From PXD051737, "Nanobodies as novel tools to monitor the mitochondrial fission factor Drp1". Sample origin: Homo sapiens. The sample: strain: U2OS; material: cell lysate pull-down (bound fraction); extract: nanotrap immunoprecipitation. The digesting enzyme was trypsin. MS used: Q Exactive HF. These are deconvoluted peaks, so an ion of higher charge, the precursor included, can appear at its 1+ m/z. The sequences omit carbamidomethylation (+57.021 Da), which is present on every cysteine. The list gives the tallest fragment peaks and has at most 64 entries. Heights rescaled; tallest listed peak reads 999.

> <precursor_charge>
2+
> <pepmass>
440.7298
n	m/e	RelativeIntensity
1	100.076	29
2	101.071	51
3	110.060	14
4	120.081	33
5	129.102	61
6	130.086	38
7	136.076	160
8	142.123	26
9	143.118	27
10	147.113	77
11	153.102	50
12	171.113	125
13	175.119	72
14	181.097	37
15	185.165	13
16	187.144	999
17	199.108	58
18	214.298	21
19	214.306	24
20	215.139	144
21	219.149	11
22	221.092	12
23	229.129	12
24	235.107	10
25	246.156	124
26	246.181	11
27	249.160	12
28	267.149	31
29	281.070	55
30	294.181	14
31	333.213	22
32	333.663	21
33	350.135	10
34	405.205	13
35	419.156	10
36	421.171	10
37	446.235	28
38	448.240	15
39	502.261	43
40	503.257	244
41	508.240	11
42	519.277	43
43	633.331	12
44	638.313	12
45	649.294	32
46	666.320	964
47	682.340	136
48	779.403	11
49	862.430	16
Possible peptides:
- TIYGAEAR	99%
Modified residues: none
Chemical formula: C38H61N11O13
Calculated monoisotopic mass: 879.4450 Da
Mass error: +0.0 ppm
Share of listed intensity explained: 71%
Bond coverage: 6 of 7
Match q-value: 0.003
From protein: Succinate dehydrogenase [ubiquinone] flavoprotein subunit, mitochondrial (SDHA, P31040)
Residues: 578-585
Measured neutral mass: 879.445 Da
Order not shown by the fragments: A5-E6
Peaks accounted for: y1 (175.119), y2 (246.156), y4 (446.235), y5 (503.257), y6 (666.320), y6++ (333.663), y7 (779.403), b2 (215.139), y2-NH3 (229.129), y6-NH3 (649.294), a2 (187.144), internal-YG (221.092), internal-YGAE (421.171), immonium Y (136.076)